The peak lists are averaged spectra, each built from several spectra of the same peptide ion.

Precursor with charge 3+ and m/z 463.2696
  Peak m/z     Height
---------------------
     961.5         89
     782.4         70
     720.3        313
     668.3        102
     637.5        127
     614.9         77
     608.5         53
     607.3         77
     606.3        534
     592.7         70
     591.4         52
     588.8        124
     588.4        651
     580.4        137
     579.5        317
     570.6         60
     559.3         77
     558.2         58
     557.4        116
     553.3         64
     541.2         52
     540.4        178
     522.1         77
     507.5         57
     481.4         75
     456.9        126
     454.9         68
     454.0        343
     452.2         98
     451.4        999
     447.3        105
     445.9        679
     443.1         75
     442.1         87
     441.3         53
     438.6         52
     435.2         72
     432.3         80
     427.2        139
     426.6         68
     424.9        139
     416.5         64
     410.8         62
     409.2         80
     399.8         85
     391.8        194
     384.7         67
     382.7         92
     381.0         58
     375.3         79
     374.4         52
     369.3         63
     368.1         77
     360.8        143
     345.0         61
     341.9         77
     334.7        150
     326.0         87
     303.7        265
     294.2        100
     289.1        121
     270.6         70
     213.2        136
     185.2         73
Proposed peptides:
1. IVTIIQNPSQFK (confident)
Mods: none
Elemental formula: C64H106N16O18
Calculated monoisotopic mass: 1386.7871 Da
Matched intensity: 43%
Ions assigned: 185.2 -> a2, 213.2 -> b2, 294.2 -> y2, 303.7 -> y5++, 334.7 -> b6++, 360.8 -> y6++, 382.7 -> b7-H2O++, 391.8 -> b7++, 409.2 -> b4-H2O, 424.9 -> y7++, 427.2 -> b4, 481.4 -> y8++, 540.4 -> b5, 579.5 -> y10-H2O++, 588.4 -> y10++, 606.3 -> y5, 607.3 -> y5 isotope, 668.3 -> b6, 720.3 -> y6, 782.4 -> b7, 961.5 -> y8

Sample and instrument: In terms of species, the sample is from Schizosaccharomyces pombe. MS2 fragmentation method: CID. Low-resolution MS/MS; allow 0.5 m/z on fragment masses.